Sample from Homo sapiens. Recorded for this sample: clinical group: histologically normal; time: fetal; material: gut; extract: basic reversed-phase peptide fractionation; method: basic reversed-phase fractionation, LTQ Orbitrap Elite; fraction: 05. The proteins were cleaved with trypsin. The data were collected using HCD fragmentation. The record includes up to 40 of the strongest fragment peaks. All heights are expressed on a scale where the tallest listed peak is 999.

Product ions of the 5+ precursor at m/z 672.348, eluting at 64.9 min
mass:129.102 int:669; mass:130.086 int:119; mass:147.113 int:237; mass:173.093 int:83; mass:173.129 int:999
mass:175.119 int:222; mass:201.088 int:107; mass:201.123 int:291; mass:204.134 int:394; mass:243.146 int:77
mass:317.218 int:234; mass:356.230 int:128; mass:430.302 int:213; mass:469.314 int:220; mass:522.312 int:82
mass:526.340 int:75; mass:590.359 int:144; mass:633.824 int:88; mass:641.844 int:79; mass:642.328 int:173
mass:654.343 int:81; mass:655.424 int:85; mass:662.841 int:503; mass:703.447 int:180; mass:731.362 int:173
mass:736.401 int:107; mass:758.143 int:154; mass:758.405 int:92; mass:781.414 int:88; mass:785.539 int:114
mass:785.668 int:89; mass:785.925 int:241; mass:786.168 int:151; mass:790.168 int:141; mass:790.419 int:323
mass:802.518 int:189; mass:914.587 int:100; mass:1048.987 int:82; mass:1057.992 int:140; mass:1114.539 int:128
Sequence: SLEAQ[Deamidated]AEKYSQKEDRYEEEIKVLSDKLK (less likely, 30%); SLEAQAEKYSQ[Deamidated]KEDRYEEEIKVLSDKLK (less likely, 25%); SLEAQAEKYSQKEDRYEEEIKVLSDKLK isolated at M+1 (less likely, 5%)
Neutral mass: 3356.704 Da
Explained peaks for the leading candidate:
130.086 y1-NH3
147.113 y1
173.129 a2
201.123 b2
590.359 y5
703.447 y6
802.518 y7